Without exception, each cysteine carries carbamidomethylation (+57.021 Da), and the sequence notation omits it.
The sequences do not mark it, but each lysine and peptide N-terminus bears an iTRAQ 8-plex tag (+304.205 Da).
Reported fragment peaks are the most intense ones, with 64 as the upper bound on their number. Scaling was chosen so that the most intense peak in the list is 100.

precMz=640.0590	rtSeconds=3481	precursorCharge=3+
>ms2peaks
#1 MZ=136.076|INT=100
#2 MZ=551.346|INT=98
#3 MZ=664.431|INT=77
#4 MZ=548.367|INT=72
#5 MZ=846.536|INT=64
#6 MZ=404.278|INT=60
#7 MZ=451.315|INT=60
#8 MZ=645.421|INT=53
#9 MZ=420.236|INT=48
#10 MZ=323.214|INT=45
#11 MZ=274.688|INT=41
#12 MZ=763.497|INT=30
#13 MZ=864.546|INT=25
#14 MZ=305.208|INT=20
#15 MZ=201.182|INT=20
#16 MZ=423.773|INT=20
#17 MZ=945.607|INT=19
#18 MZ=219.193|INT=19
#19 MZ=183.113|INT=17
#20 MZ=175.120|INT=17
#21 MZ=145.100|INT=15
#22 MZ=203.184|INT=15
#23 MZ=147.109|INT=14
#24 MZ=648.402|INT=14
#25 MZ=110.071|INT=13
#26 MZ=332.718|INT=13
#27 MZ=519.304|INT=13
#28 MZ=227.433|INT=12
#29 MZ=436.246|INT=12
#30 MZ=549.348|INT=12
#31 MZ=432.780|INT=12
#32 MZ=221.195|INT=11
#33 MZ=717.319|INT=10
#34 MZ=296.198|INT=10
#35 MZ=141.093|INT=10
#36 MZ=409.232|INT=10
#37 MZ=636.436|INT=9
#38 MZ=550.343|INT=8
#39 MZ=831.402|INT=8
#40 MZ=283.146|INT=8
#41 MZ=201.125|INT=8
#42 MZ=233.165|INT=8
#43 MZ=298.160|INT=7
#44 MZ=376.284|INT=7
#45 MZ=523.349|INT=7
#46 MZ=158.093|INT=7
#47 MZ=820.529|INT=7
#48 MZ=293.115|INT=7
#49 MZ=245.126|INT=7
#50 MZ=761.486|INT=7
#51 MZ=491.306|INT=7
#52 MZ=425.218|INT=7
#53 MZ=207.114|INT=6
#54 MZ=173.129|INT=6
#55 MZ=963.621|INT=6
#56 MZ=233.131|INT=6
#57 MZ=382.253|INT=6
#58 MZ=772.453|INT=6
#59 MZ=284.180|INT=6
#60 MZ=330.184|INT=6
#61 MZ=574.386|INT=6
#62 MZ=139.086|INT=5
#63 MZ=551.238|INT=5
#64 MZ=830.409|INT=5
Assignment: VFIVTVFYPPK (confidence 99%)
Mods: only the fixed ones
Calculated mass: 1917.1589 Da
Error: -2.0 ppm
Matched intensity: 63%
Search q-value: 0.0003
Neutral mass: 1917.155 Da
Order taken from the database: F7-Y8
Ions assigned: 136.076 -> imm(Y) | 173.129 -> internal VT-CO | 183.113 -> internal VT-H2O | 201.125 -> internal VT | 274.688 -> y2^2 | 323.214 -> y3^2 | 376.284 -> a1 | 404.278 -> b1 | 451.315 -> y1 | 519.304 -> y6-NH3^2 | 523.349 -> a2 | 548.367 -> y2 | 551.346 -> b2 | 636.436 -> a3 | 645.421 -> y3 | 664.431 -> b3 | 763.497 -> b4 | 846.536 -> b5-H2O | 864.546 -> b5 | 945.607 -> b6-H2O | 963.621 -> b6

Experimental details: The origin of the sample is Capra hircus. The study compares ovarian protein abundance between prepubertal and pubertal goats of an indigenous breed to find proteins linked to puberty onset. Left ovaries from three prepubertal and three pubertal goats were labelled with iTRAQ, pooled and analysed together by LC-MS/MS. Experimental condition: strain: Anhui white goat; material: ovary; itraq mix: prepubertal and pubertal ovaries. Proteolysis was carried out with trypsin. The mass spectrometer used for acquisition was Q Exactive HF.